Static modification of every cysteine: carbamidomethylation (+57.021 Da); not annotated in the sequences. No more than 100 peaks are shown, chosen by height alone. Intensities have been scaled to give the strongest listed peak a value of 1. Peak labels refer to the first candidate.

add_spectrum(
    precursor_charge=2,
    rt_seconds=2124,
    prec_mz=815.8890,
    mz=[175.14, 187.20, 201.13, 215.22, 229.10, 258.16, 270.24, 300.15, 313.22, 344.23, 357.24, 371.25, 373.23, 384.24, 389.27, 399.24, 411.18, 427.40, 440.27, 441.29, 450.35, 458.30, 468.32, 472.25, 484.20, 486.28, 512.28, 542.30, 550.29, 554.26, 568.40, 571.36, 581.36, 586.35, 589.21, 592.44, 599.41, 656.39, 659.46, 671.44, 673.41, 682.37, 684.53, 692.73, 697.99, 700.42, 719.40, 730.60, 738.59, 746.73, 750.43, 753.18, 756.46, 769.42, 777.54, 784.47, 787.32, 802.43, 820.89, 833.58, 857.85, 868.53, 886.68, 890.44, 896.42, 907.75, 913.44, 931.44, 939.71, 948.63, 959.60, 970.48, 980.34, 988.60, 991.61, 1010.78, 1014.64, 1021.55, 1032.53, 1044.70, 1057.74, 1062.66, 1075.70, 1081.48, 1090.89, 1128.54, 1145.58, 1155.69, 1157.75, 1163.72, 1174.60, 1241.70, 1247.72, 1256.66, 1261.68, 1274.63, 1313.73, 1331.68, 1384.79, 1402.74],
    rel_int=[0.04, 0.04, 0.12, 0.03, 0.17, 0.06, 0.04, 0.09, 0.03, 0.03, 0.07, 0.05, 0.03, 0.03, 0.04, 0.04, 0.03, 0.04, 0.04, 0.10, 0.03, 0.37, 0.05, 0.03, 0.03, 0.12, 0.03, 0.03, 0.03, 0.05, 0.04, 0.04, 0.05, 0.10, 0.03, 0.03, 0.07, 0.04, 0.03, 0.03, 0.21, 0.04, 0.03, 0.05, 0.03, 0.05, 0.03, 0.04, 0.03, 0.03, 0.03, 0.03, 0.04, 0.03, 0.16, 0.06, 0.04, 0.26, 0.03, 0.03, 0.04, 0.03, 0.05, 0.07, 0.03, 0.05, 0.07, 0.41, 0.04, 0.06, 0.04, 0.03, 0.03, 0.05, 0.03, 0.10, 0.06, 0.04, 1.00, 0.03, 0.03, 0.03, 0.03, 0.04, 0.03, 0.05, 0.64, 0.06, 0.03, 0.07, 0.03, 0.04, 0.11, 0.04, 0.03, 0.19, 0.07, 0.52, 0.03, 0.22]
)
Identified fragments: 175.14 -> y1 +R, 458.30 -> y3 +PW, 586.35 -> y4 +Q, 673.41 -> y5 +S, 802.43 -> y6 +E, 931.44 -> y7 +E, 1032.53 -> y8 +T, 1145.58 -> y9 +L, 1274.63 -> y10 +E, 1331.68 -> y11 +G, 1402.74 -> y12 +A, 229.10 -> b2 +DL, 300.15 -> b3 +A, 357.24 -> b4 +G, 486.28 -> b5 +E, 599.41 -> b6 +L, 700.42 -> b7 +T, 344.23 -> y2-NH3, 440.27 -> y3-H2O, 441.29 -> y3-NH3, 568.40 -> y4-H2O, 656.39 -> y5-NH3, 784.47 -> y6-H2O, 913.44 -> y7-H2O, 1128.54 -> y9-NH3, 1256.66 -> y10-H2O, 1313.73 -> y11-H2O, 1384.79 -> y12-H2O, 468.32 -> b5-H2O, 581.36 -> b6-H2O, 682.37 -> b7-H2O, 201.13 -> a2, 571.36 -> a6
Best hit: DLAGELTEESQPWR
Confidence: almost certain
Molecular formula: C70H107N19O26 | Calculated mass: 1629.7635 Da | Error: -0.0 ppm | Bond coverage: 11 of 13 | Measured neutral mass: 1629.763 Da | Residues the ladder does not order: D1-L2, P12-W13

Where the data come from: Sample details: run type: fraction series; organism: Candidatus Nanohaloarchaeum antarcticus with Halorubrum lacusprofundi (enrichment co-culture); material: cells (whole cell protein extract); extract: SDS-PAGE gel slice, in-gel trypsin digest; fraction: gel slice 52-95 kDa. The proteins were cleaved with trypsin. For these measurements the instrument was Orbitrap Fusion Lumos. The fragment scans are low resolution (about ±0.5 m/z).